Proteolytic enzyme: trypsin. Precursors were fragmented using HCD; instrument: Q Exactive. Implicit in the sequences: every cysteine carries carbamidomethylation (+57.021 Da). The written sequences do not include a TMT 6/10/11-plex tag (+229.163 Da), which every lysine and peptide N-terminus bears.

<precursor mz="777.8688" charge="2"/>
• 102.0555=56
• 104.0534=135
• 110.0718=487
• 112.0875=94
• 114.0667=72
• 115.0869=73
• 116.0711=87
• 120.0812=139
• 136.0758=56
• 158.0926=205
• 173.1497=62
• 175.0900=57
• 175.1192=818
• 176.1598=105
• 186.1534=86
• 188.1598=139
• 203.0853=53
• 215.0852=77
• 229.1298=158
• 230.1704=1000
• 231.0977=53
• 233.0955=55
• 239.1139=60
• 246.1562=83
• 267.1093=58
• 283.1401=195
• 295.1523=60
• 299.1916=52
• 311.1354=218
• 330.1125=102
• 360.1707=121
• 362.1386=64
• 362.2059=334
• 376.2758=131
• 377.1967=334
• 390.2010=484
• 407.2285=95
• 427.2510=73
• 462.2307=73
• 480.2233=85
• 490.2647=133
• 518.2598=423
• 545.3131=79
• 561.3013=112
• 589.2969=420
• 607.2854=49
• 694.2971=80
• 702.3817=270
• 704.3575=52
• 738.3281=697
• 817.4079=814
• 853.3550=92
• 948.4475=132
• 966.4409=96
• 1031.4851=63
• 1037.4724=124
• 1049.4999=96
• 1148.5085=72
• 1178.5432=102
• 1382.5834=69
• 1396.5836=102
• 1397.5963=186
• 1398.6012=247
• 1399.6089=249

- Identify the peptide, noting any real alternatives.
  CQALDMTEMAR
Estimated probability: 99%

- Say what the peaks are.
  tag ion at 230.17; y1 at 175.12; b5 at 817.41; y6 at 738.33; b1 at 390.20; b2 at 518.26; b3 at 589.30; y3 at 377.20; a1 at 362.21; b4 at 702.38; y1-NH3 at 158.09; y2-NH3 at 229.13; M immonium at 104.05; a2 at 490.26; b6 at 948.45; y9 at 1037.47; y3-NH3 at 360.17; a3 at 561.30; b8 at 1178.54; y8 at 966.44; b7 at 1049.50; R-NH3 immonium at 112.09; y7 at 853.36; y2 at 246.16; int(MT-H2O) at 215.09; y10-NH3 at 1148.51; int(MTE) at 362.14; b7-H2O at 1031.49; int(MA-CO) at 175.09; E immonium at 102.06; int(MT) at 233.10; int(MA) at 203.09; int(TE) at 231.10; y5 at 607.29

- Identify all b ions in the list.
  b1, b2, b3, b4, b5, b6, b7 and b8.

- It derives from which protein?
  Kininogen-1 (Kng1, O08677), residues 369 to 379.